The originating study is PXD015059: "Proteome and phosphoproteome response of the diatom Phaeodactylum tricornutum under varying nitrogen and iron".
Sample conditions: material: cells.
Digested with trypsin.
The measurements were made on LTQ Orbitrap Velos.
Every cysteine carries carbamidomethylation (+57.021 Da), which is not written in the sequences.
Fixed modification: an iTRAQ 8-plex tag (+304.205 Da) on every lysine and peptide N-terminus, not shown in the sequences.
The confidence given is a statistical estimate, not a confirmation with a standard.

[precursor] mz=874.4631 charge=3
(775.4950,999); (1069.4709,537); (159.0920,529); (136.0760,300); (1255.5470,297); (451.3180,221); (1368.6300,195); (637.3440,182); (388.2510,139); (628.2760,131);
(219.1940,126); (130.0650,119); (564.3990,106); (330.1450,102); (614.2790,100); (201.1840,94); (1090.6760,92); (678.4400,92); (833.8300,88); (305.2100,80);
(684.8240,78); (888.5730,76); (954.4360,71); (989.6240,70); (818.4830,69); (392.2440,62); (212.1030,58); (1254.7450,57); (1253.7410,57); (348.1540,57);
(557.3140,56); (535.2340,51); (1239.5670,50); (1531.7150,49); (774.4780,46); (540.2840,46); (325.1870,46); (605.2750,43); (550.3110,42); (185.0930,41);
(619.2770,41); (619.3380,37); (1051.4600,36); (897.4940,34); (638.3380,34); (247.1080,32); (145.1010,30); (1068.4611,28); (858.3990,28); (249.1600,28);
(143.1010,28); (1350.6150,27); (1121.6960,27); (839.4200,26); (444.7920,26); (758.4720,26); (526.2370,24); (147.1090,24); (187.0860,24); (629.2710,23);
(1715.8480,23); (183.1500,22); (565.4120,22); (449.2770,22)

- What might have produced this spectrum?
  SGTSW(ox)DDWLYTTLPNLK
Confidence: fairly confident

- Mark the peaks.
  * 451.3180 = y(1) +K
* 564.3990 = y(2) +L
* 678.4400 = y(3) +N
* 775.4950 = y(4) +P
* 388.2510 = y(4)^2
* 888.5730 = y(5) +L
* 444.7920 = y(5)^2
* 989.6240 = y(6) +T
* 1090.6760 = y(7) +T
* 1253.7410 = y(8) +Y
* 392.2440 = b(1) +S
* 550.3110 = b(3) +GT
* 637.3440 = b(4) +S
* 839.4200 = b(5) +W(ox)
* 954.4360 = b(6) +D
* 1069.4709 = b(7) +D
* 1255.5470 = b(8) +W
* 1368.6300 = b(9) +L
* 758.4720 = y(4)-17
* 619.3380 = b(4)-18
* 1051.4600 = b(7)-18
* 1350.6150 = b(9)-18
* 212.1030 = internal PN
* 325.1870 = internal LPN
* 136.0760 = imm. Y
* 159.0920 = imm. W
* 305.2100 = cleaved tag
* 1254.7450 = y(8) M+1

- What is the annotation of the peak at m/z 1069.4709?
  The signal at m/z 1069.4709 corresponds to b(7), namely the first 7 residues (SGTSWDD), charge 1+.

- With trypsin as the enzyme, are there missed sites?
  No, none.

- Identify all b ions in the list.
  b1, b3, b4, b5, b6, b7, b8 and b9.